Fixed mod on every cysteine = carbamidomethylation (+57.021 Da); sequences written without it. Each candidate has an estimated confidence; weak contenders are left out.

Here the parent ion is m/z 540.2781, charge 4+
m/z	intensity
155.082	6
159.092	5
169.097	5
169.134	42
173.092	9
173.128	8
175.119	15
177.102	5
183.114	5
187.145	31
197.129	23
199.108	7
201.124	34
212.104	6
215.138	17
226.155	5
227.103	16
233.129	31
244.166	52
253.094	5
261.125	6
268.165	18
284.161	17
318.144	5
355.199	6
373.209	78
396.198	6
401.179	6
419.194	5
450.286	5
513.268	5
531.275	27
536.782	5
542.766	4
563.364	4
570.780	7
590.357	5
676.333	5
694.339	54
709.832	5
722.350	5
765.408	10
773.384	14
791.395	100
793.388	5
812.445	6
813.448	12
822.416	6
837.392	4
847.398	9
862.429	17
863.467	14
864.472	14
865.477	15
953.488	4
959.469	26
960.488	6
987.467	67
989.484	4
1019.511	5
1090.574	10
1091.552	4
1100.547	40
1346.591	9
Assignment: HDKPYAGFAIPVAPYGTPEK (prob. 90%)
PTMs: none
Chemical formula: C102H148N24O28
Calculated monoisotopic mass: 2157.0895 Da
Precursor error: -2.9 ppm
Explained intensity: 61%
Backbone bonds with an ion: 8 of 19
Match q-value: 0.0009
Protein match: HpcH/HpaI aldolase/citrate lyase domain-containing protein (BJF96_g15, A0A2J8CHM9)
Position in protein: 238-257
Neutral mass: 2157.083 Da
Order not shown by the fragments: H1-D2, K3-A9, P11-V12, G16-T17, P18-K20
Assignments:
155.082	6	unassigned
159.092	5	unassigned
169.097	5	int. AP
169.134	42	int. PV-CO
173.092	9	unassigned
173.128	8	unassigned
175.119	15	unassigned
177.102	5	unassigned
183.114	5	unassigned
187.145	31	unassigned
197.129	23	int. PV
199.108	7	int. TP
201.124	34	unassigned
212.104	6	unassigned
215.138	17	unassigned
226.155	5	int. KP
227.103	16	int. PE
233.129	31	int. PY-CO
244.166	52	unassigned
253.094	5	b2
261.125	6	int. PY
268.165	18	int. PVA
284.161	17	unassigned
318.144	5	int. PYG
355.199	6	y3-H2O
373.209	78	y3
396.198	6	y7++
401.179	6	unassigned
419.194	5	int. PYGT
450.286	5	unassigned
513.268	5	y5-H2O
531.275	27	y5
536.782	5	unassigned
542.766	4	unassigned
563.364	4	unassigned
570.780	7	unassigned
590.357	5	unassigned
676.333	5	y6-H2O
694.339	54	y6
709.832	5	unassigned
722.350	5	unassigned
765.408	10	unassigned
773.384	14	y7-H2O
791.395	100	y7
793.388	5	unassigned
812.445	6	unassigned
813.448	12	unassigned
822.416	6	unassigned
837.392	4	unassigned
847.398	9	unassigned
862.429	17	y8
863.467	14	unassigned
864.472	14	unassigned
865.477	15	unassigned
953.488	4	unassigned
959.469	26	a9
960.488	6	unassigned
987.467	67	b9
989.484	4	unassigned
1019.511	5	unassigned
1090.574	10	unassigned
1091.552	4	unassigned
1100.547	40	b10
1346.591	9	unassigned

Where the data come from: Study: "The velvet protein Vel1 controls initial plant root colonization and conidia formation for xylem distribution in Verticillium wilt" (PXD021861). Biological source: Verticillium dahliae JR2. Proteins were subjected to digestion with trypsin. The data come from Q Exactive HF. Processing: isotope clusters collapsed and converted to charge 1; other peaks left as measured.